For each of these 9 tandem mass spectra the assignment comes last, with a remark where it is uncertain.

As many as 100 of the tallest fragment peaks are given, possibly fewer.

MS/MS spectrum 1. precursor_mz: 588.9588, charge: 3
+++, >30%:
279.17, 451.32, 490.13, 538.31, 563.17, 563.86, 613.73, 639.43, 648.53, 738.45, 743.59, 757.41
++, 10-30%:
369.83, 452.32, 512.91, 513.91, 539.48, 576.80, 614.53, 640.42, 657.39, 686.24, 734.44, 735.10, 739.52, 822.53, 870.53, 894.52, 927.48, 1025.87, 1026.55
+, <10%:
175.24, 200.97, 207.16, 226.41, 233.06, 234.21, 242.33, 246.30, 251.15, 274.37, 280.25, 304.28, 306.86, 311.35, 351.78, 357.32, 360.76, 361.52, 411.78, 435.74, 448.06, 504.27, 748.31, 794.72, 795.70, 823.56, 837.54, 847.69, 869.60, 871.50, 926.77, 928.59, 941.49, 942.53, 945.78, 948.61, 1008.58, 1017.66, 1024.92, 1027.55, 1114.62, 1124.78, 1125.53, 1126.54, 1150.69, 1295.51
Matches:
1. YDPFYALGVVTSFER picked at isotope +1 (confidence 99%)
Molecular formula: C84H118N18O24
Peak identities:
* 175.24 = y1
* 304.28 = y2
* 451.32 = y3
* 538.31 = y4
* 639.43 = y5
* 738.45 = y6
* 369.83 = y6++
* 837.54 = y7
* 894.52 = y8
* 448.06 = y8++
* 504.27 = y9++
* 743.59 = y13++
* 279.17 = b2
* 757.41 = b6
* 870.53 = b7
* 435.74 = b7++
* 927.48 = b8
* 1026.55 = b9
* 513.91 = b9++
* 1125.53 = b10
* 563.17 = b10++
* 613.73 = b11++
* 657.39 = b12++
* 795.70 = b14++
* 734.44 = y13-H2O++
* 648.53 = b12-H2O++
* 251.15 = a2
* 686.24 = b5 or y12-H2O++
* 452.32 = y3 iso1
* 539.48 = y4 iso1
* 640.42 = y5 iso1
* 739.52 = y6 iso1
* 871.50 = b7 iso1
* 928.59 = b8 iso1
* 1027.55 = b9 iso1
* 1126.54 = b10 iso1

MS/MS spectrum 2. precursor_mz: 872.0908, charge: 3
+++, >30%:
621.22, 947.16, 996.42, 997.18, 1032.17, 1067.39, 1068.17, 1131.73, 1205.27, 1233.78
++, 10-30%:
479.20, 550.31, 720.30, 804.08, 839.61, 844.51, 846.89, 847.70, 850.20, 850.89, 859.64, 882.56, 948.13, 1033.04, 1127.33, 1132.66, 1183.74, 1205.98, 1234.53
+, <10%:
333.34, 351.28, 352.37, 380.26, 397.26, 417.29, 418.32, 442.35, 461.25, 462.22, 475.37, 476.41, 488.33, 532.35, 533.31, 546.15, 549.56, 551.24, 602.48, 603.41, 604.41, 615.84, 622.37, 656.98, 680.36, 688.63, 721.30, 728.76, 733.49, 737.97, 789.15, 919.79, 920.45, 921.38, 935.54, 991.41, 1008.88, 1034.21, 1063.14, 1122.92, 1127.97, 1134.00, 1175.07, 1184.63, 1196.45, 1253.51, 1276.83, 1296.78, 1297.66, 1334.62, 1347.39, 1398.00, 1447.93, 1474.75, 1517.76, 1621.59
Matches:
1. FVLGEGIEKKEEDFAAEVAAQM[Oxidation]GQ picked at isotope +2 (confidence 99%)
Molecular formula: C114H178N28O40S
Peak identities:
* 351.28 = y3
* 479.20 = y4
* 550.31 = y5
* 621.22 = y6
* 720.30 = y7
* 920.45 = y9
* 991.41 = y10
* 1253.51 = y12
* 1127.33 = y21++
* 1183.74 = y22++
* 546.15 = b5
* 615.84 = b11++
* 680.36 = b12++
* 1474.75 = b13
* 737.97 = b13++
* 846.89 = b15++
* 882.56 = b16++
* 947.16 = b17++
* 996.42 = b18++
* 1032.17 = b19++
* 1067.39 = b20++
* 1131.73 = b21++
* 1205.27 = b22++
* 804.08 = b22+++
* 1233.78 = b23++
* 461.25 = y4-H2O
* 352.37 = y3 iso1
* 551.24 = y5 iso1
* 622.37 = y6 iso1
* 721.30 = y7 iso1
* 921.38 = y9 iso1

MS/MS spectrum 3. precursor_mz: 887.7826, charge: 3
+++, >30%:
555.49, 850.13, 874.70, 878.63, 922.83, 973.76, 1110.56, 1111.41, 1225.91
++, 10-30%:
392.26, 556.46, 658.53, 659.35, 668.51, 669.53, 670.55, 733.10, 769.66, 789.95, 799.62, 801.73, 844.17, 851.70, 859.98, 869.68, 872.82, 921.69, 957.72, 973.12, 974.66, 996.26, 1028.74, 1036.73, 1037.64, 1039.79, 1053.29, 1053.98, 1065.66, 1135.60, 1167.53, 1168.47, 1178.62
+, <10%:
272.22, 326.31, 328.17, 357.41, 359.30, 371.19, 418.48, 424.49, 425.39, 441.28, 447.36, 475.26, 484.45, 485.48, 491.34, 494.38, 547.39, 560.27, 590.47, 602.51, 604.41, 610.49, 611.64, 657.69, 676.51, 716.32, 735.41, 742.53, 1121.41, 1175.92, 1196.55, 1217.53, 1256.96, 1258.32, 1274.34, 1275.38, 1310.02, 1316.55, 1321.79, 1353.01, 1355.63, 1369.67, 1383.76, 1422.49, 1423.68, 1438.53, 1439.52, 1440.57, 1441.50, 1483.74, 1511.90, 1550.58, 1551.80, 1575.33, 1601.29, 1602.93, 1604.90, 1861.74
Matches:
1. LPDDFQTSEYLLQHGFVDAIVPR picked at isotope +1 (confidence 99%)
Molecular formula: C122H182N30O37
Peak identities:
* 272.22 = y2
* 371.19 = y3
* 484.45 = y4
* 555.49 = y5
* 670.55 = y6
* 769.66 = y7
* 973.76 = y9
* 676.51 = y12++
* 733.10 = y13++
* 878.63 = y15++
* 922.83 = y16++
* 973.12 = y17++
* 1168.47 = y20++
* 1225.91 = y21++
* 1274.34 = y22++
* 850.13 = y22+++
* 326.31 = b3
* 441.28 = b4
* 716.32 = b6
* 1196.55 = b10
* 996.26 = b17++
* 1053.98 = b18++
* 799.62 = b7-H2O
* 1178.62 = b10-H2O
* 1110.56 = y10 or y19++
* 556.46 = y5 iso1
* 974.66 = y9 iso1

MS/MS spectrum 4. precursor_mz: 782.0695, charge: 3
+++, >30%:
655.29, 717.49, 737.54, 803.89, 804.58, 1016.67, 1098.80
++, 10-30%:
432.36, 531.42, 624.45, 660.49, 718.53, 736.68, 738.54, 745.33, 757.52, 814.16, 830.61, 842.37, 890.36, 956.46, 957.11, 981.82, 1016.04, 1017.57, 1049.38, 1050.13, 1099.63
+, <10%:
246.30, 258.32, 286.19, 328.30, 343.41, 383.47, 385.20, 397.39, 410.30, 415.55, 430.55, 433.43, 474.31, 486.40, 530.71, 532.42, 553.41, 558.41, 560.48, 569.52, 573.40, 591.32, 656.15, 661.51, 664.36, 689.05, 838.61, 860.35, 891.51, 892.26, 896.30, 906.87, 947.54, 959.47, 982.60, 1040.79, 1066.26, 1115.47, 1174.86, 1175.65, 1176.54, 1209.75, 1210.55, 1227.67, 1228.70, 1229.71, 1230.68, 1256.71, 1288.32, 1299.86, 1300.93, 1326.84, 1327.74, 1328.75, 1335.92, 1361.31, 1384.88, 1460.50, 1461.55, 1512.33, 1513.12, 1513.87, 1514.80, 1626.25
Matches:
1. IVDPQALTEC[Carbamidomethyl]TVGEIGEVWVK picked at isotope +1 (confidence 99%)
Molecular formula: C104H167N25O34S
Peak identities:
* 246.30 = y2
* 432.36 = y3
* 531.42 = y4
* 660.49 = y5
* 717.49 = y6
* 830.61 = y7
* 959.47 = y8
* 1016.67 = y9
* 558.41 = y10++
* 689.05 = y12++
* 803.89 = y14++
* 860.35 = y15++
* 896.30 = y16++
* 1066.26 = y19++
* 328.30 = b3
* 553.41 = b5
* 624.45 = b6
* 737.54 = b7
* 838.61 = b8
* 1228.70 = b11
* 1327.74 = b12
* 664.36 = b12++
* 1513.87 = b14
* 757.52 = b14++
* 814.16 = b15++
* 842.37 = b16++
* 906.87 = b17++
* 956.46 = b18++
* 1049.38 = b19++
* 1098.80 = b20++
* 655.29 = b12-H2O++
* 947.54 = b18-H2O++
* 1040.79 = b19-H2O++
* 433.43 = y3 iso1
* 532.42 = y4 iso1
* 661.51 = y5 iso1
* 718.53 = y6 iso1
* 738.54 = b7 iso1
* 1017.57 = y9 iso1
* 1229.71 = b11 iso1
* 1328.75 = b12 iso1
* 1514.80 = b14 iso1

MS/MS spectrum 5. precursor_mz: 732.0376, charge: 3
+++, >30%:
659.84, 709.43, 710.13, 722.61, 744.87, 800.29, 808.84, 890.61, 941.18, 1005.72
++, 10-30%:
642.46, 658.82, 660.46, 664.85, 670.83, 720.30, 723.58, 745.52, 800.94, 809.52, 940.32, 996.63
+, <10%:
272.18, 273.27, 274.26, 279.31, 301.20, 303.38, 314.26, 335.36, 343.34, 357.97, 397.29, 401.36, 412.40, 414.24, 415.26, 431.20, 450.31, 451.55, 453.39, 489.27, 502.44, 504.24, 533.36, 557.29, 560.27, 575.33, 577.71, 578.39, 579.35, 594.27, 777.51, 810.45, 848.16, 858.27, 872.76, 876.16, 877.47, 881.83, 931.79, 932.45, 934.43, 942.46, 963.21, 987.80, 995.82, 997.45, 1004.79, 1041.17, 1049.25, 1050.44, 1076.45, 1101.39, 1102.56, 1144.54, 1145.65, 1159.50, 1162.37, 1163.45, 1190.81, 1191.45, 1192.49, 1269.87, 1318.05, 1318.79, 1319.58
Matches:
1. LAETYQAVPIVADVHHN[Deamidated]GMK (confidence 75%)
Peak identities:
* 335.36 = y3
* 450.31 = y4
* 412.40 = y7++
* 1318.79 = y12
* 659.84 = y12++
* 709.43 = y13++
* 744.87 = y14++
* 808.84 = y15++
* 890.61 = y16++
* 941.18 = y17++
* 1005.72 = y18++
* 670.83 = y18+++
* 1041.17 = y19++
* 314.26 = b3
* 415.26 = b4
* 578.39 = b5
* 777.51 = b7
* 996.63 = y18-H2O++
* 664.85 = y18-H2O+++
* 560.27 = b5-H2O
* 579.35 = b5 iso1

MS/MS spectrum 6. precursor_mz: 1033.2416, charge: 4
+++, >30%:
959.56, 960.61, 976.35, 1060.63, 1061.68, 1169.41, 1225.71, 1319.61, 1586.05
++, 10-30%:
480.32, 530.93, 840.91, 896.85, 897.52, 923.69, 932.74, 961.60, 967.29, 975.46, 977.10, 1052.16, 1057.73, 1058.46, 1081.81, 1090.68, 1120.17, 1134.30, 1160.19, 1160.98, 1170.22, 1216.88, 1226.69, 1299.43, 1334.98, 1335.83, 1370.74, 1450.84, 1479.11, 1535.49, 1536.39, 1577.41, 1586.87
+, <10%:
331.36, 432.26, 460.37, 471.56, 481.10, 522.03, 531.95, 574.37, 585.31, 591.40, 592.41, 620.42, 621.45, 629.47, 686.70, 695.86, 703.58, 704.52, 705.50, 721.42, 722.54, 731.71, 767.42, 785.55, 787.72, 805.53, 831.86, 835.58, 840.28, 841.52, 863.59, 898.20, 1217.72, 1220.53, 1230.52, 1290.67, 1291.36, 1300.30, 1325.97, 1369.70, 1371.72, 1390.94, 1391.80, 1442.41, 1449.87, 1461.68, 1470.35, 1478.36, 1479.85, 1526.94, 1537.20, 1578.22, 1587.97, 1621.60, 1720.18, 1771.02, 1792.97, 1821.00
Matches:
1. SMGVEDPDKVYEAEELASGETVLFAAC[Carbamidomethyl]GITPGTLMEGVR picked at isotope +1 (confidence 99%)
Molecular formula: C177H282N44O63S3
Peak identities:
* 331.36 = y3
* 460.37 = y4
* 591.40 = y5
* 704.52 = y6
* 805.53 = y7
* 959.56 = y9
* 1060.63 = y10
* 530.93 = y10++
* 1230.52 = y12
* 695.86 = y13++
* 1461.68 = y14
* 1058.46 = b10
* 932.74 = b17++
* 976.35 = b18++
* 1299.43 = b24++
* 1334.98 = b25++
* 1479.11 = b28++
* 1535.49 = b29++
* 574.37 = y5-NH3
* 480.32 = b9++ or y9++
* 840.28 = b15++ or y16++
* 896.85 = b16++ or y17++
* 1160.19 = b22-H2O++ or y23-H2O++
* 1169.41 = y23++ or b22++
* 1216.88 = b23-H2O++ or y24-H2O++
* 1225.71 = y24++ or b23++
* 1586.05 = y30++ or b30++
* 705.50 = y6 iso1
* 960.61 = y9 iso1

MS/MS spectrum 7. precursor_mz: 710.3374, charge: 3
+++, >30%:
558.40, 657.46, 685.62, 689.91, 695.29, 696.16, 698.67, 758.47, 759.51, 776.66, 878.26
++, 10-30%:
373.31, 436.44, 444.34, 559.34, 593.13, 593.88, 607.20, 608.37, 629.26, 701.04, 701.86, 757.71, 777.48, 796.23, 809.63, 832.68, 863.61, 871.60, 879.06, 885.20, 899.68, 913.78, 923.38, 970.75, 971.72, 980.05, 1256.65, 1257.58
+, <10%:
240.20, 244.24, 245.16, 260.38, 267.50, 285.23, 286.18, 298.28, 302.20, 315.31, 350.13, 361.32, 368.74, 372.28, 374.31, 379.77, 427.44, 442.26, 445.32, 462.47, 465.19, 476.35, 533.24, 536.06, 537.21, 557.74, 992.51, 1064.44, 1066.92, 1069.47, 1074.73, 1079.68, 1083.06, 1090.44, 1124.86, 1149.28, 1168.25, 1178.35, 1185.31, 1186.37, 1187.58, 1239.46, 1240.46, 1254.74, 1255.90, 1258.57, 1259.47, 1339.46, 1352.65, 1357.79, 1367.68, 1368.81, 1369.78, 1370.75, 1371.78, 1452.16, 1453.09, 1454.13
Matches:
1. WDYAAGMFNEAITVNAPEK picked at isotope +2 (confidence 85%)
2. WDYAAGMFN[Deamidated]EAITVNAPEK picked at isotope +1 (confidence 15%)
The extra dalton could be deamidation or an isotope peak.
Molecular formula: C96H139N23O30S
Peak identities under the best match:
* 373.31 = y3
* 444.34 = y4
* 558.40 = y5
* 657.46 = y6
* 758.47 = y7
* 379.77 = y7++
* 871.60 = y8
* 436.44 = y8++
* 913.78 = y17++
* 302.20 = b2
* 465.19 = b3
* 607.20 = b5
* 1256.65 = b11
* 1369.78 = b12
* 685.62 = b12++
* 878.26 = b16++
* 1352.65 = b12-NH3
* 776.66 = b14-H2O++
* 593.13 = b10++ or y11++
* 374.31 = y3 iso1
* 445.32 = y4 iso1
* 1370.75 = b12 iso1

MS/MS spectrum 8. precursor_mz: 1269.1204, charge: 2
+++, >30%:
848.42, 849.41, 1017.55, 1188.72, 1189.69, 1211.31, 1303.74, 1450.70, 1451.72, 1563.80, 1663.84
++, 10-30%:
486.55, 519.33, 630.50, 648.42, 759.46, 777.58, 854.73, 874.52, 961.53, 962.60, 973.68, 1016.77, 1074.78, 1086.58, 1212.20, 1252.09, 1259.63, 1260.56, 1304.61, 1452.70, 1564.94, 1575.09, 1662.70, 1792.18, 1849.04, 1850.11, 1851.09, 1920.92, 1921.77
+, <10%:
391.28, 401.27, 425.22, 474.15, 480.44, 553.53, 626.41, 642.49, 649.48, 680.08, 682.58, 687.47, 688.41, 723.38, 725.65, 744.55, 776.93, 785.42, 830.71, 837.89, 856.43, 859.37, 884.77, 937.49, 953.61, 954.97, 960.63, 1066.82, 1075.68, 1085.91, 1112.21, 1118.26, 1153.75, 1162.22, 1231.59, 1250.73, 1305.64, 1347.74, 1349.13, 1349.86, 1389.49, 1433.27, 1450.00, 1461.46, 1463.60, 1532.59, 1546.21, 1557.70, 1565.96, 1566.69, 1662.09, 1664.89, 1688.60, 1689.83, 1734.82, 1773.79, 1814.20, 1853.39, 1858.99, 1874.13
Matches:
1. DVSSDLAGEVLFDN[Deamidated]LIAEEKTDR (confidence 85%)
2. DVSSDLAGEVLFDNLIAEEKTDR picked at isotope +1 (confidence 5%)
The extra dalton could be deamidation or an isotope peak.
Molecular formula: C108H173N27O43
Peak identities under the best match:
* 391.28 = y3
* 519.33 = y4
* 648.42 = y5
* 777.58 = y6
* 848.42 = y7
* 961.53 = y8
* 1074.78 = y9
* 1451.72 = y12
* 1663.84 = y14
* 1920.92 = y17
* 1017.55 = y18++
* 1162.22 = y21++
* 688.41 = b7
* 874.52 = b9
* 973.68 = b10
* 1086.58 = b11
* 1463.60 = b14
* 1689.83 = b16
* 630.50 = y5-H2O
* 759.46 = y6-H2O
* 856.43 = b9-H2O
* 649.48 = y5 iso1
* 849.41 = y7 iso1
* 962.60 = y8 iso1
* 1075.68 = y9 iso1
* 1452.70 = y12 iso1
* 1664.89 = y14 iso1
* 1921.77 = y17 iso1

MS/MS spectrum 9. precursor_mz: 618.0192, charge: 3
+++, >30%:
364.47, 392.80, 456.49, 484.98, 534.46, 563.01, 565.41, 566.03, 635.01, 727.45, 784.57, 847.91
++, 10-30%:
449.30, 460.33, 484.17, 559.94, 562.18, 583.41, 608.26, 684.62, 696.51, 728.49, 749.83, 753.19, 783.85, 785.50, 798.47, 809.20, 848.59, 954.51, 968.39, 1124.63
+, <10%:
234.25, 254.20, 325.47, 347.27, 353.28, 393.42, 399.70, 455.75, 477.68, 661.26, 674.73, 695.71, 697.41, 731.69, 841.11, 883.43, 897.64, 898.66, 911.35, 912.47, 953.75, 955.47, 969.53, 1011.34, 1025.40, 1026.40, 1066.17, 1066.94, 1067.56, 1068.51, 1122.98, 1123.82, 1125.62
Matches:
1. GVPVMVNGEALGPVALISK picked at isotope +1 (confidence 99%)
Molecular formula: C83H143N21O24S
Peak identities:
* 234.25 = y2
* 347.27 = y3
* 460.33 = y4
* 727.45 = y7
* 364.47 = y7++
* 784.57 = y8
* 392.80 = y8++
* 449.30 = y9++
* 968.39 = y10
* 484.98 = y10++
* 635.01 = y13++
* 684.62 = y14++
* 749.83 = y15++
* 847.91 = y17++
* 254.20 = b3
* 353.28 = b4
* 484.17 = b5
* 583.41 = b6
* 883.43 = b9
* 954.51 = b10
* 477.68 = b10++
* 1067.56 = b11
* 534.46 = b11++
* 1124.63 = b12
* 563.01 = b12++
* 696.51 = b15++
* 753.19 = b16++
* 565.41 = b6-H2O
* 897.64 = y9 or y18++
* 728.49 = y7 iso1
* 785.50 = y8 iso1
* 955.47 = b10 iso1
* 969.53 = y10 iso1
* 1068.51 = b11 iso1
* 1125.62 = b12 iso1

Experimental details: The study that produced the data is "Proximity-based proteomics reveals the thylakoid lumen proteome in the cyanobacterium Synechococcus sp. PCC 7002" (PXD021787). The study covers Synechococcus sp. and Picosynechococcus sp. PCC 7002. APEX2 proximity labelling was used to map the thylakoid lumen proteome of the cyanobacterium Synechococcus sp. PCC 7002. Biotinylated proteins from cells expressing lumen-targeted PsbU-APEX2 were compared with those from cells expressing cytoplasmic GFP-APEX2 (two independent samples each) by label-free proteomics. The peptides result from digestion with trypsin. Measurements were performed with Q Exactive HF-X as the instrument. Fragments were measured at unit resolution, so match them within 0.5 m/z.